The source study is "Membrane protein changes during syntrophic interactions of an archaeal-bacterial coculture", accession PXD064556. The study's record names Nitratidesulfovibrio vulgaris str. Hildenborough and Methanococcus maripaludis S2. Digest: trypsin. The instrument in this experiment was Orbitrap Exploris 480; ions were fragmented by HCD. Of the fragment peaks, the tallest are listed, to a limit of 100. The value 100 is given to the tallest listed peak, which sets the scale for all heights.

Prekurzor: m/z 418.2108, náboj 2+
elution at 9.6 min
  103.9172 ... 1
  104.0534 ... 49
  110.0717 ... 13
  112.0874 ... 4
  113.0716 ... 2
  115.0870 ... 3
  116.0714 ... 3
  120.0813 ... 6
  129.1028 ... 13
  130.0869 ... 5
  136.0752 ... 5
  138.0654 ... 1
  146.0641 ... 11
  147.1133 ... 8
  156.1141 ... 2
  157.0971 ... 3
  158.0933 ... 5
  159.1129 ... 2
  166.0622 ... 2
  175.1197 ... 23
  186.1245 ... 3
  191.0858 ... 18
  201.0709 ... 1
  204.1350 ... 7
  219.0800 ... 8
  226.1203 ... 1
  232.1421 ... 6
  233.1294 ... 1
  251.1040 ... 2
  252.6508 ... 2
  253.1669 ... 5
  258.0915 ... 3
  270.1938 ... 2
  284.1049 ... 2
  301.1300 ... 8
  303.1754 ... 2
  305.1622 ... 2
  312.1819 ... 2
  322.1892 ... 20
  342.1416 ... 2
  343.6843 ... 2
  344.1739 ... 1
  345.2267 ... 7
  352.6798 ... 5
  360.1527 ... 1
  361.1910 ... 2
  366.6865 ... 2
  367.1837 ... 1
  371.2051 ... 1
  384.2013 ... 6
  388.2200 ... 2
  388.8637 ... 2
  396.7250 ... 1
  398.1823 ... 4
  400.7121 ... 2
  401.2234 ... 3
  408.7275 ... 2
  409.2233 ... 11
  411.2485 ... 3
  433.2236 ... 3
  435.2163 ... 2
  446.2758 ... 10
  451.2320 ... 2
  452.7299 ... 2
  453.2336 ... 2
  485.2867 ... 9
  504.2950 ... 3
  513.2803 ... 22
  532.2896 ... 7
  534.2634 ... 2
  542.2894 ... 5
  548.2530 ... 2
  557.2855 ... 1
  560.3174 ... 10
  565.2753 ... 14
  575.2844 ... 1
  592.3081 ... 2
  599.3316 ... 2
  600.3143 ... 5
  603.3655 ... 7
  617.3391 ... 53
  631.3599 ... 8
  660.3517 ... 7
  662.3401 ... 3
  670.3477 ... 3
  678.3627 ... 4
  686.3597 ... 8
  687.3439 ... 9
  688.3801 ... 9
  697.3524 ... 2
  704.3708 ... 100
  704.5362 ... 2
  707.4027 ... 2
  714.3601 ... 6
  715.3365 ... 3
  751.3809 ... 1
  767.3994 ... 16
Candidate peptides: {"MSGNTLGR": "99%"}
Modified residues: none
Chemical formula: C32H58N12O12S
Theoretical neutral mass: 834.4018 Da
Precursor error: +6.3 ppm
Explained intensity: 49%
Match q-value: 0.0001
Source protein: Chorismate synthase (aroC, Q72DN5)
Residues: 1-8
Taxon: Nitratidesulfovibrio vulgaris
Observed mass: 834.407 Da
Explained peaks:
175.1197	y1
232.1421	y2
345.2267	y3
446.2758	y4
560.3174	y5
617.3391	y6
704.3708	y7
219.0800	b2
158.0933	y1-NH3
599.3316	y6-H2O
600.3143	y6-NH3
686.3597	y7-H2O
687.3439	y7-NH3
343.6843	y7-H2O^2
344.1739	y7-NH3^2
201.0709	b2-H2O
258.0915	b3-H2O
191.0858	a2
360.1527	internal-SGNT
104.0534	immonium M
112.0874	immonium R-NH3
Probable second peptide in the scan: SPYHPQMVHR/3 at m/z 417.88, with y2 312.1819, y3 411.2485, y4 542.2894, y5 670.3477, y6 767.3994